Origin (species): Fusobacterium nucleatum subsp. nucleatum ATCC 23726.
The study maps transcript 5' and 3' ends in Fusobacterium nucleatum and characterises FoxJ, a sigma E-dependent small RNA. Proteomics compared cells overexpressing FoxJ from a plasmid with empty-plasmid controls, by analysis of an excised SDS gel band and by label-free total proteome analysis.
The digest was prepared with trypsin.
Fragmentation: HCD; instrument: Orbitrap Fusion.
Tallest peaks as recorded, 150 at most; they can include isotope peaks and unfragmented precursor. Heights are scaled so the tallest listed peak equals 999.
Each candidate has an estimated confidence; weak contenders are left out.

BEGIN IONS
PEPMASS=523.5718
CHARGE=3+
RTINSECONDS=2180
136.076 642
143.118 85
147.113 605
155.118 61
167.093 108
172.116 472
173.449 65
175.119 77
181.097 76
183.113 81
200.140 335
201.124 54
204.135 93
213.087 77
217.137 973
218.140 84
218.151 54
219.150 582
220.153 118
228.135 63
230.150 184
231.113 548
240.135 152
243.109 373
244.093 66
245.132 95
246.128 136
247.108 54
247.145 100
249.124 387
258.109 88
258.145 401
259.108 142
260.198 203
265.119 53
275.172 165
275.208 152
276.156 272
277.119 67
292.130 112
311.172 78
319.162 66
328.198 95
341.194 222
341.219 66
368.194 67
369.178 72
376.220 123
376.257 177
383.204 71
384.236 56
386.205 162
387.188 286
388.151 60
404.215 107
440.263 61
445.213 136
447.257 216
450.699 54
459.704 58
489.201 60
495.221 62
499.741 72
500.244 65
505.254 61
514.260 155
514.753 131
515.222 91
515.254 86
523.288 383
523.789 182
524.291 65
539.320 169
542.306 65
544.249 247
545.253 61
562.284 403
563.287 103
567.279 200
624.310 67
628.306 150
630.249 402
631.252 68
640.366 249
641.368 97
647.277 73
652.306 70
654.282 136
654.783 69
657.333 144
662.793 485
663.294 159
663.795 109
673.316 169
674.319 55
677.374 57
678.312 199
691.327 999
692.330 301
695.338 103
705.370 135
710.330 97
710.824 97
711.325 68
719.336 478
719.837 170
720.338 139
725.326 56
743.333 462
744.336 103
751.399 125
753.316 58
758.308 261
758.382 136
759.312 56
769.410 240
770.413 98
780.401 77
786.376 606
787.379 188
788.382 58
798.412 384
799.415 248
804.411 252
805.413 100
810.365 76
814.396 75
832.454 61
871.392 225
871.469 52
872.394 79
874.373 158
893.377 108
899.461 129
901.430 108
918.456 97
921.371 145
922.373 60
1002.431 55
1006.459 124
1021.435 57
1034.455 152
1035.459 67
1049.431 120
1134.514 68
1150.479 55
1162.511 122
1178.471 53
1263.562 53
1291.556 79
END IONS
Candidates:
1. MLNREDN(+0.98)QYQEK - 0.50
2. MLN(+0.98)REDNQYQEK - 0.45
Localization is not certain.
Source protein: Small ribosomal subunit protein uS5 (rpsE, Q8RIH3)
Location: 1-12
Measured neutral mass: 1567.694 Da
Fragment annotation (top candidate): y1 (147.113) | y2 (276.156) | y3 (404.215) | y4 (567.279) | y5 (695.338) | y6 (810.365) | y10²⁺ (662.793) | y11²⁺ (719.336) | b2 (245.132) | b4²⁺ (258.145) | b7 (874.373) | b8 (1002.431) | b10²⁺ (647.277) | y3-H2O (386.205) | y3-NH3 (387.188) | y5-NH3 (678.312) | y10-NH3²⁺ (654.282) | y11-H2O²⁺ (710.330) | y11-NH3²⁺ (710.824) | a2 (217.137) | int LNR (384.236) | int NRED (515.222) | imm Y (136.076) | a2 isotope (218.140) | y10-NH3²⁺ isotope (654.783) | y10²⁺ isotope (663.294) | y10²⁺ 2nd isotope (663.795) | y11-NH3²⁺ isotope (711.325) | y11²⁺ isotope (719.837) | y11²⁺ 2nd isotope (720.338)